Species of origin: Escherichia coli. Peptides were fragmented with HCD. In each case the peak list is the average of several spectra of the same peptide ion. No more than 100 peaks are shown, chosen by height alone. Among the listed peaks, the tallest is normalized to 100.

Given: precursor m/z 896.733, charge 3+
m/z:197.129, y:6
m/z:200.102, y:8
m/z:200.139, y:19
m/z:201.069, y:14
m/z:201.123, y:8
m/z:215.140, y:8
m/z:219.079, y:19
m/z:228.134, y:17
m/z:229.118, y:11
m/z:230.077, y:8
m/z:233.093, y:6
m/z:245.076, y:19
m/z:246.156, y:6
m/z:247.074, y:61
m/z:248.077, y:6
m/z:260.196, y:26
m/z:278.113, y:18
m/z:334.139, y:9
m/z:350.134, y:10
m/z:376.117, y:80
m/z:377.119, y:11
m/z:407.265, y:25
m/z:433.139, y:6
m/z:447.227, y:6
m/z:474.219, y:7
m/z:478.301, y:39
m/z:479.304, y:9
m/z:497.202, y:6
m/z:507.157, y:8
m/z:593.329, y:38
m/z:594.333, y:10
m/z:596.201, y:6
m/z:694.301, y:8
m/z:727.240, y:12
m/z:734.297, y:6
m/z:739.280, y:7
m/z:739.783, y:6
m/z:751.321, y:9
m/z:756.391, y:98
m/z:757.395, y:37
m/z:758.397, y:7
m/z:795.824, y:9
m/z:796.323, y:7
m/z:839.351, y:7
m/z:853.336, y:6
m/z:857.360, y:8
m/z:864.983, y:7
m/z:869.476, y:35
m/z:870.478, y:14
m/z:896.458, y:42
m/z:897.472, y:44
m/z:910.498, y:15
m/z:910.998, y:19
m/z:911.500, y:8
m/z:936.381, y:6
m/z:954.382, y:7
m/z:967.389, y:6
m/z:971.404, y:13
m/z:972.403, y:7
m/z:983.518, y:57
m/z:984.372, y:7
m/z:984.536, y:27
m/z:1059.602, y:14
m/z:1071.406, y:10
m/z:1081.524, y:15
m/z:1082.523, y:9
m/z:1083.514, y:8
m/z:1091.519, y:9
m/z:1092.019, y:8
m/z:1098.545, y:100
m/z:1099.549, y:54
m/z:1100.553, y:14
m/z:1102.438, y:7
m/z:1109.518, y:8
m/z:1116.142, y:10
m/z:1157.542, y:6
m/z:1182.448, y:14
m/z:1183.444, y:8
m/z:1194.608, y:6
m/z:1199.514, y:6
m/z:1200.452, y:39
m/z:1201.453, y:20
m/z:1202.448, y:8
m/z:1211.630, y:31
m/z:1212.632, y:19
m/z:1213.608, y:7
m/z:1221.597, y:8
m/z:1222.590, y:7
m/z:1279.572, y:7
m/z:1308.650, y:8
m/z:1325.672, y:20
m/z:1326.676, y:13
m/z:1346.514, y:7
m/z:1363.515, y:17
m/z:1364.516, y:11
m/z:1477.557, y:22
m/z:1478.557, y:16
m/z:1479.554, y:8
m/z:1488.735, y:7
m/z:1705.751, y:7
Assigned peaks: 260.196 [y2] | 407.265 [y3] | 478.301 [y4] | 593.329 [y5] | 756.391 [y6] | 869.476 [y7] | 983.518 [y8] | 1098.545 [y9] | 1211.630 [y10] | 1325.672 [y11] | 1488.735 [y12] | 1091.519 [y18++] | 247.074 [b2] | 376.117 [b3] | 507.157 [b4] | 727.240 [b6] | 984.372 [b8] | 1071.406 [b9] | 1200.452 [b10] | 1363.515 [b11] | 1477.557 [b12] | 739.280 [b12++] | 795.824 [b13++] | 853.336 [b14++] | 1081.524 [y9-NH3] | 1194.608 [y10-NH3] | 1308.650 [y11-NH3] | 1182.448 [b10-H2O] | 219.079 [a2] | 200.139 [int NL-CO] | 201.123 [int LD-CO] | 228.134 [int NL] | 229.118 [int LD] | 230.077 [int DN] | 245.076 [int DE] | 278.113 [int YN] | 334.139 [int DAF] | 350.134 [int YDA] | 433.139 [int DEMG] | 447.227 [int DAFL] | 474.219 [int KESE] | 497.202 [int YDAF] | 248.077 [b2 13C] | 377.119 [b3 13C] | 479.304 [y4 13C] | 594.333 [y5 13C] | 739.783 [b12++ 13C] | 757.395 [y6 13C] | 758.397 [y6 13C2] | 796.323 [b13++ 13C] | 870.478 [y7 13C] | 984.536 [y8 13C] | 1082.523 [y9-NH3 13C] | 1083.514 [y9-NH3 13C2] | 1092.019 [y18++ 13C] | 1099.549 [y9 13C] | 1100.553 [y9 13C2] | 1183.444 [b10-H2O 13C] | 1201.453 [b10 13C] | 1202.448 [b10 13C2] | 1212.632 [y10 13C] | 1326.676 [y11 13C] | 1364.516 [b11 13C] | 1478.557 [b12 13C] | 1479.554 [b12 13C2]
Assignment: MDEMGYKESEYNLDNLYDAFLK [high]
Chemical formula: C119H174N26O41S2 | Theoretical neutral mass: 2687.1771 Da | Matched intensity: 78% | Bond coverage: 17 of 21 | Protein: 2-isopropylmalate synthase (leuA, P09151) | Organism: Escherichia coli